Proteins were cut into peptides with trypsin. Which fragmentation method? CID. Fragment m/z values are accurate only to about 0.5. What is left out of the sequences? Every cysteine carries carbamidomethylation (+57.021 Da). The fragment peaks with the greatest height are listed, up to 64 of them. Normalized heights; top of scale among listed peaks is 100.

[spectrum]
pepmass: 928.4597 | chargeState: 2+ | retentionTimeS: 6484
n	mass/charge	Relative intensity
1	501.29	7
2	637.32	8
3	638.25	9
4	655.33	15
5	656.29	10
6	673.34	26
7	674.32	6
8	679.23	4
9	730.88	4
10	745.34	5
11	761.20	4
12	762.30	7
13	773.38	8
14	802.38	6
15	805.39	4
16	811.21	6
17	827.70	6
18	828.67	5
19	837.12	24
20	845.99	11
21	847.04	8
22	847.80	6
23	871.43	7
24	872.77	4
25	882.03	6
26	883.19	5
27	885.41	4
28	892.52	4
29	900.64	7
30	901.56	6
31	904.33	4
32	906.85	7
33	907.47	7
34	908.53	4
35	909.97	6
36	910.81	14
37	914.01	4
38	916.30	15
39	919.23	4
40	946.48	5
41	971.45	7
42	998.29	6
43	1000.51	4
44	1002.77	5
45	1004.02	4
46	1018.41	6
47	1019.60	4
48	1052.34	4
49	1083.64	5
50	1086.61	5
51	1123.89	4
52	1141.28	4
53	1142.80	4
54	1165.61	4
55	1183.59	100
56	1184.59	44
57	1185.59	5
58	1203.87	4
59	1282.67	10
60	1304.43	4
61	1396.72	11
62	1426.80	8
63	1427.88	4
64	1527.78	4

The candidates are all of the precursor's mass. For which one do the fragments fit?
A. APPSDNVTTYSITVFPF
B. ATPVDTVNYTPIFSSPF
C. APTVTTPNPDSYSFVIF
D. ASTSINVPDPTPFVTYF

Answer: D

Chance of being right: 99%
Peak annotations: 655.33 [b7-H2O], 673.34 [b7], 674.32 [b7 iso1], 773.38 [y6], 885.41 [b9], 971.45 [y8], 1083.64 [b11], 1086.61 [y9], 1165.61 [y10-H2O], 1183.59 [y10], 1184.59 [y10 iso1], 1282.67 [y11], 1396.72 [y12], 1426.80 [b14], 1427.88 [b14 iso1], 1527.78 [b15]